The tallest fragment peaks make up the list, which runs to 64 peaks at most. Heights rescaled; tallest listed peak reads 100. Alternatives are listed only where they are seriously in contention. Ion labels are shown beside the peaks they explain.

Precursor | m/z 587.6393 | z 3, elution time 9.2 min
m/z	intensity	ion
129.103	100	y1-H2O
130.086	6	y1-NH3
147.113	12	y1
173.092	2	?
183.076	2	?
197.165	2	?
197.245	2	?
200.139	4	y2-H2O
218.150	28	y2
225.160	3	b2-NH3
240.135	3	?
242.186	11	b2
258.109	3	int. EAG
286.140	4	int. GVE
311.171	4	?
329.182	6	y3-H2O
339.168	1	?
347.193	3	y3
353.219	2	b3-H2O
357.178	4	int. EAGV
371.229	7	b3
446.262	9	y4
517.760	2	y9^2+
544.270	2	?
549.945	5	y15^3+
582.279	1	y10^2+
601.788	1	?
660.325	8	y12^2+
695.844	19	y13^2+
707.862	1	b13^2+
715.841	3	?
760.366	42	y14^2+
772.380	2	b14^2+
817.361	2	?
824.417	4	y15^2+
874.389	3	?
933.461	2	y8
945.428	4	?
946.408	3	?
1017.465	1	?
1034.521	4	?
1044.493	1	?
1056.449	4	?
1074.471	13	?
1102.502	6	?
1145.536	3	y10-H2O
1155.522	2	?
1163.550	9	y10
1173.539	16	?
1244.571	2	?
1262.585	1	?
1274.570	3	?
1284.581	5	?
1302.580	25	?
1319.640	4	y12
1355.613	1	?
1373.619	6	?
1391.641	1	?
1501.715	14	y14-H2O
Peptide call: LKEAGVETSREDVEAK
Chance of being right: 99%
Calculated mass: 1759.8952 Da | Explained intensity: 71% | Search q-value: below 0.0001 | Protein match: Elongation factor 3 (SMACR_03040, A0A8S8ZNZ7) | Protein positions: 523-538 | Taxon: Sordaria macrospora | Stretches of unproven order: G5-V6, S9-D12

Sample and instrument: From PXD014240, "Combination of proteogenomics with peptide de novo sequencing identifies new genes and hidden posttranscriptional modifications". The sample comes from Sordaria macrospora. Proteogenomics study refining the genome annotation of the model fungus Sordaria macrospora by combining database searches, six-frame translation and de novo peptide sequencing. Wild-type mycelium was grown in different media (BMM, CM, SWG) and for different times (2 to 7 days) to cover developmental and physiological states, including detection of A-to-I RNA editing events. Recorded for this sample: strain: R19027 (wild type); genotype: wild type; genome: PRJNA391581; material: mycelium; time: 7 days; medium: BMM liquid medium; method: trypsin digestion, pH 8. The digestion used trypsin.